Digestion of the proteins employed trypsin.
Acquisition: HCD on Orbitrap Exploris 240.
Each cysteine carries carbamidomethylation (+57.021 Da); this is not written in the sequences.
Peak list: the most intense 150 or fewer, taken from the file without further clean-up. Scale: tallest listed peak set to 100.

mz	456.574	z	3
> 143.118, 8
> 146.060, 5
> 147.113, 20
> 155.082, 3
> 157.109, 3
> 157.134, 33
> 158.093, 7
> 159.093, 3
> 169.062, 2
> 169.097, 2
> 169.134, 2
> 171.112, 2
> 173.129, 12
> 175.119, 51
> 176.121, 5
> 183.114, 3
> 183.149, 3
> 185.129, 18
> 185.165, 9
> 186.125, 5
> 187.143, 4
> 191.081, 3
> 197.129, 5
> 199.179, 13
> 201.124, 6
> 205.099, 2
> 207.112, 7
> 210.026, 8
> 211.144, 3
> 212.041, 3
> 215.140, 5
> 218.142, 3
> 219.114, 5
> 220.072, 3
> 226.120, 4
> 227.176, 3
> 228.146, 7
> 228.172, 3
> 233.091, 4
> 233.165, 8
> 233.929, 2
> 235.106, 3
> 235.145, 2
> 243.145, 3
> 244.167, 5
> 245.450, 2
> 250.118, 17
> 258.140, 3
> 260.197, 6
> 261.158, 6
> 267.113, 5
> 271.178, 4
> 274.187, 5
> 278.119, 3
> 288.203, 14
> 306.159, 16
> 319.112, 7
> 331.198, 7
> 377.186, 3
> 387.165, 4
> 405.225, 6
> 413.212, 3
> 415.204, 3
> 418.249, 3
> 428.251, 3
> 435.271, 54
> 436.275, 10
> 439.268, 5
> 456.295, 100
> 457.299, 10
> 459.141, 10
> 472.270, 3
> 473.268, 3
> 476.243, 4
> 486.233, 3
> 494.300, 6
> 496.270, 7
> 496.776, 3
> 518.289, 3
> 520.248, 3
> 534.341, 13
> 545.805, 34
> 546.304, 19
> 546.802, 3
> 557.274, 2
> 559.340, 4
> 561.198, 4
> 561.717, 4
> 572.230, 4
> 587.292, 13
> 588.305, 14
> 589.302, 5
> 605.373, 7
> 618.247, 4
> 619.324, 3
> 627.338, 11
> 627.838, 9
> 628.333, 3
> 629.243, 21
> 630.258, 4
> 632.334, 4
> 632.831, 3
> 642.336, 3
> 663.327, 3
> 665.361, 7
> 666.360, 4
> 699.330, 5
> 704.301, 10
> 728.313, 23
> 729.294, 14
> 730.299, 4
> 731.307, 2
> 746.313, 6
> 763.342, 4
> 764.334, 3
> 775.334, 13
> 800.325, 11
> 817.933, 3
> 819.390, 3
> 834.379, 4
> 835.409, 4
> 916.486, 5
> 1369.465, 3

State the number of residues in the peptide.
11 residues long.

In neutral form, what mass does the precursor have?
1366.700 Da, which is the difference m/z − 1.00728 multiplied by 3.

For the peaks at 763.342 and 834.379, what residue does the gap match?
Spacing 71.037 -> alanine (A), residue mass 71.037.

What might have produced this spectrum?
NYVRDDAVFIR (99%)

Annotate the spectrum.
435.271	y3
175.119	y1
545.805	y9++
546.304	y9++ isotope
250.118	a2
588.305	b10-H2O++
288.203	y2
534.341	y4
627.338	y10++
436.275	y3 isotope
627.838	y10++ isotope
605.373	y5
158.093	y1-NH3
496.270	y8++
746.313	b6-NH3
176.121	y1 isotope
763.342	b6
271.178	y2-NH3
834.379	b7
387.165	internal RDD
218.142	y3++
486.233	internal VRDD
258.140	b4-H2O++
418.249	y3-NH3
496.776	y8++ isotope
157.109	y1-H2O
546.802	y9++ 2nd isotope
377.186	b3
278.119	b2

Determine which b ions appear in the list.
b2, b3, b6 and b7.

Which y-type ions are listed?
y1, y2, y3, y4, y5, y8, y9 and y10.

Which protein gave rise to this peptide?
TNF receptor-associated factor 4 (TRAF4, Q9BUZ4), residues 449 to 459.

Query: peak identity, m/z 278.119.
The annotation at m/z 278.119 is b2, which stands for the first 2 residues (NY), charge 1+.